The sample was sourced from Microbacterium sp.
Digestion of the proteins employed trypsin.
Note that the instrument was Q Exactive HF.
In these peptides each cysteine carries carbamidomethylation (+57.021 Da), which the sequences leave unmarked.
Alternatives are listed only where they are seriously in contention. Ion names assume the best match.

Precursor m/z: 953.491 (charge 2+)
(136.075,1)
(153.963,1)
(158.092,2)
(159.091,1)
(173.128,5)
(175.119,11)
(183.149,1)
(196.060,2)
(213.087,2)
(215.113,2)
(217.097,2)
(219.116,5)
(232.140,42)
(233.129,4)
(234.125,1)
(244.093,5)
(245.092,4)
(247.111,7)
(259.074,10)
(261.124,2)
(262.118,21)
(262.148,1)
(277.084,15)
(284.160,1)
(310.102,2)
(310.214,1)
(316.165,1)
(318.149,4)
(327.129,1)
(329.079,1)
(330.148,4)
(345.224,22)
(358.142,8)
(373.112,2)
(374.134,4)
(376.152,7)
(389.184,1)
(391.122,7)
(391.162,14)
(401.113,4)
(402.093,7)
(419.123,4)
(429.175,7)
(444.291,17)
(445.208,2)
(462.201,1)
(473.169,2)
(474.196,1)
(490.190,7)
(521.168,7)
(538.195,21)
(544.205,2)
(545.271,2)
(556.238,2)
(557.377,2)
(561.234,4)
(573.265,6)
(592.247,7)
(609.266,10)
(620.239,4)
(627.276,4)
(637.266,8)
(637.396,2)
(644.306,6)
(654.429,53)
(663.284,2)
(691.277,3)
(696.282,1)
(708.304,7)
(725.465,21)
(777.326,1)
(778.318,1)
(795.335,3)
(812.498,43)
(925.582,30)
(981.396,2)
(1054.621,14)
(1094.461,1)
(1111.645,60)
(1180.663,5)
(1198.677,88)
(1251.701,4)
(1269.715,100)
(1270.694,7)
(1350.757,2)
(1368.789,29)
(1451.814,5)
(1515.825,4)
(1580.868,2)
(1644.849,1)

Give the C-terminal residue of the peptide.
The residue is arginine (R).

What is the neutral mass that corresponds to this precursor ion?
Take the m/z, subtract 1.00728, multiply what remains by 2, and you get 1904.967 Da.

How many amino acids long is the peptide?
Number of residues: 18.

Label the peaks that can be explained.
mz,ion
1269.715,y13
1198.677,y12
1111.645,y11
654.429,y6
812.498,y8
232.140,y2
925.582,y9
1368.789,y14
345.224,y3
725.465,y7
262.118,b2
538.195,b4
444.291,y4
277.084,internal EM[Oxidation]
391.162,b3
1054.621,y10
175.119,y1
609.266,a5
259.074,internal EM[Oxidation]-H2O
358.142,internal EM[Oxidation]V-H2O
637.266,b5
521.168,b4-NH3
376.152,internal EM[Oxidation]V
708.304,b6
247.111,internal M[Oxidation]V
573.265,b5-CH4SO
644.306,b6-CH4SO
244.093,internal NE
1451.814,y15-CH4SO
1180.663,y12-H2O
219.116,internal M[Oxidation]V-CO
374.134,b3-NH3
1515.825,y15
318.149,internal M[Oxidation]VA
1251.701,y13-H2O
245.092,b2-NH3
620.239,b5-NH3
691.277,b6-NH3
795.335,b7
981.396,b9
158.092,y1-NH3
1580.868,y16-CH4SO
637.396,y6-NH3
557.377,y5
215.113,y2-NH3
777.326,b7-H2O
310.214,internal PIV
1644.849,y16
234.125,a2
474.196,b4-CH4SO

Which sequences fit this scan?
- FNEM[Oxidation]VASGELSAPIVIGR: 0.99

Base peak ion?
Identity of m/z 1269.715: y13 - the last 13 residues (ASGELSAPIVIGR), charge 1+.

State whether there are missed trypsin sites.
None were missed.

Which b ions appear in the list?
b2, b3, b4, b5, b6, b7 and b9.

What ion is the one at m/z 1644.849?
m/z 1644.849 is y16: the last 16 residues (EMVASGELSAPIVIGR), charge 1+.